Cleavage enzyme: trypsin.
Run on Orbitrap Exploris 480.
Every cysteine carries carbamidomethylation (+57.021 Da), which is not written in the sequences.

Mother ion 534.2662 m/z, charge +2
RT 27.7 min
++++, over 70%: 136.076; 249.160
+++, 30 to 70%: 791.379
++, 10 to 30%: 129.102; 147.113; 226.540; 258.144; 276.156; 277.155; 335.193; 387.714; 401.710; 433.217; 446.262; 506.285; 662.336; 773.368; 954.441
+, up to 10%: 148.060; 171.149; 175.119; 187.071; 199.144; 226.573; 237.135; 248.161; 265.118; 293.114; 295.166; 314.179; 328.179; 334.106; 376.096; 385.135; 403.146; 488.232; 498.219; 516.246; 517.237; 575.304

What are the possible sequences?
LYESEGIEK
Probability correct: 99%

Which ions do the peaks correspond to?
147.113 = y1 | 276.156 = y2 | 446.262 = y4 | 575.304 = y5 | 662.336 = y6 | 791.379 = y7 | 954.441 = y8 | 277.155 = b2 | 129.102 = y1-18 | 258.144 = y2-18 | 773.368 = y7-18 | 249.160 = a2 | 187.071 = internal EG | 265.118 = internal YE-28 | 293.114 = internal YE | 403.146 = internal ESEG | 136.076 = imm Y

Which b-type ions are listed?
b2.

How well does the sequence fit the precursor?
The calculated m/z equals 534.2664; accordingly, the error equals -0.4 ppm.

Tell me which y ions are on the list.
y1, y2, y4, y5, y6, y7 and y8.